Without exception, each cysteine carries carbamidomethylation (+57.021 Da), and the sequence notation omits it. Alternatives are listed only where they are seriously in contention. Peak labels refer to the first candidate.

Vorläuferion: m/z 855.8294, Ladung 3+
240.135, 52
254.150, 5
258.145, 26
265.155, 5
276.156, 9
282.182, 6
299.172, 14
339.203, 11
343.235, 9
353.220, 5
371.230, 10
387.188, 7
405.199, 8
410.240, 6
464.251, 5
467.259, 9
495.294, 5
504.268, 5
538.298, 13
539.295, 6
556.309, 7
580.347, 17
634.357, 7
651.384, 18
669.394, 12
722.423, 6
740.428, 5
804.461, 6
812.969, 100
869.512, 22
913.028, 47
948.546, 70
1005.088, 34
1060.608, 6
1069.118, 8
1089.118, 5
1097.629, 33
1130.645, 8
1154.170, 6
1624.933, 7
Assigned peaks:
mz,ion
258.15,b3 +ASV
371.23,b4 +L
556.31,b6 +GQ
669.39,b7 +L
740.43,b8 +A
804.46,y16-18^2
1060.61,y21-18^2
1089.12,y22-18^2
240.14,b3-18
353.22,b4-18
410.24,b5-18
538.30,b6-18
651.38,b7-18
722.42,b8-18
343.24,a4
299.17,internal LGQ
495.29,internal PGLNL
Candidates, best first:
1) ASVLGQLASLPGLNLGSLKDKAQATL (prob. 60%)
Precursor neutral mass: 2564.466 Da

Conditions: The sample under study is from Homo sapiens. Fragment ions were generated by HCD.